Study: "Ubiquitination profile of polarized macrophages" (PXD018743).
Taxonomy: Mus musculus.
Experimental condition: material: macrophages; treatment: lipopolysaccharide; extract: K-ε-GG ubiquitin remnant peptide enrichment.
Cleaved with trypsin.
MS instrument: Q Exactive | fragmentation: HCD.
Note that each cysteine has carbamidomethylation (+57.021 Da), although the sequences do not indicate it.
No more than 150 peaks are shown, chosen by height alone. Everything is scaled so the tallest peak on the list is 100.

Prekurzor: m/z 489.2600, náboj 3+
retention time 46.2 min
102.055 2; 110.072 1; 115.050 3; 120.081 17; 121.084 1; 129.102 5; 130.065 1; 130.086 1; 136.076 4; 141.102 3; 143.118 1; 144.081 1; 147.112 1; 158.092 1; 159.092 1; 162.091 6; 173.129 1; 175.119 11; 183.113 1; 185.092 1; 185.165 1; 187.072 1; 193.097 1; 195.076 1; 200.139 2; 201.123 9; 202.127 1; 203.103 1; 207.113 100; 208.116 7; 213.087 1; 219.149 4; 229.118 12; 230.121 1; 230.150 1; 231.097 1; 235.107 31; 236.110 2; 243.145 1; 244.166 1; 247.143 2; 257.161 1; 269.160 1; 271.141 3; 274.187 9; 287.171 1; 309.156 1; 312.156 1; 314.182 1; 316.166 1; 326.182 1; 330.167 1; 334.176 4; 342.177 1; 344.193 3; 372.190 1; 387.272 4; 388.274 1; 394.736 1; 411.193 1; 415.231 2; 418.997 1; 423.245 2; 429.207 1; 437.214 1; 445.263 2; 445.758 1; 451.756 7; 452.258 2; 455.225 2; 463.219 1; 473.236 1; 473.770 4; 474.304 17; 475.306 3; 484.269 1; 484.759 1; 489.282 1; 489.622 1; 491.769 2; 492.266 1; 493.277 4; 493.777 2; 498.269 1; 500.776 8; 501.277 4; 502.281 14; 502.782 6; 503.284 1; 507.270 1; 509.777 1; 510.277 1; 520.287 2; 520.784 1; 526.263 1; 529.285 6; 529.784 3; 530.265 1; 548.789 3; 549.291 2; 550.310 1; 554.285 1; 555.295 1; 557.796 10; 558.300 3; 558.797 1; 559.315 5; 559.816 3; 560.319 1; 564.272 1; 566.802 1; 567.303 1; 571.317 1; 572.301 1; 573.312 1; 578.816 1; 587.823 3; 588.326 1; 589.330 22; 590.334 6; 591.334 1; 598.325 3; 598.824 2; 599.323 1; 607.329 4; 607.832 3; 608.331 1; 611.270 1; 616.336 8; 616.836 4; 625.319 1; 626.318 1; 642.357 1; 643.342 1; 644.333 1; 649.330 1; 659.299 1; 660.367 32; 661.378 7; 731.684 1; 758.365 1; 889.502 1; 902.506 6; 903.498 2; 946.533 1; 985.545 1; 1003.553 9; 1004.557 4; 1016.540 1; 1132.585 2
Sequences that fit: {"SFVETK(gg)ADSIVR": "99%"}
Molecular formula: C63H104N18O22 | Theoretical neutral mass: 1464.7573 Da | Precursor error: +0.6 ppm | Bonds covered: 10 of 11
Fragment annotation:
imm(E) 102.055
imm(F) 120.081
imm(F) iso1 121.084
y1-NH3 158.092
internal-SI-CO 173.129
y1 175.119
internal-SI-H2O 183.113
internal-AD 187.072
internal-SI 201.123
internal-SI iso1 202.127
internal-ET-CO 203.103
a2 207.113
a2 iso1 208.116
internal-ET-H2O 213.087
internal-FV-CO 219.149
internal-VE 229.118
internal-VE iso1 230.121
internal-ET 231.097
b2 235.107
b2 iso1 236.110
internal-FV 247.143
y2-NH3 257.161
y2 274.187
internal-VET-H2O 312.156
internal-K(gg)A 314.182
b3-H2O 316.166
internal-TK(gg)-H2O 326.182
internal-VET 330.167
b3 334.176
internal-TK(gg) 344.193
y3 387.272
y3 iso1 388.274
internal-TK(gg)A 415.231
internal-K(gg)AD 429.207
y7++ 451.756
y7++ iso1 452.258
internal-ETK(gg)-H2O 455.225
b4 463.219
internal-ETK(gg) 473.236
y4 474.304
y4 iso1 475.306
y8-H2O++ 493.277
y8-H2O++ iso1 493.777
y8++ 502.281
y8++ iso1 502.782
y8++ iso2 503.284
y9-H2O++ 557.796
y9-H2O++ iso1 558.300
y9-H2O++ iso2 558.797
b5 564.272
y9++ 566.802
y9++ iso1 567.303
y5-H2O 571.317
y5-NH3 572.301
y5 589.330
y5 iso1 590.334
y5 iso2 591.334
y10-H2O++ 607.329
y10-H2O++ iso1 607.832
y10-H2O++ iso2 608.331
y10++ 616.336
y10++ iso1 616.836
y6-H2O 642.357
y6-NH3 643.342
y6 660.367
y7 902.506
y8-H2O 985.545
y8 1003.553
y8 iso1 1004.557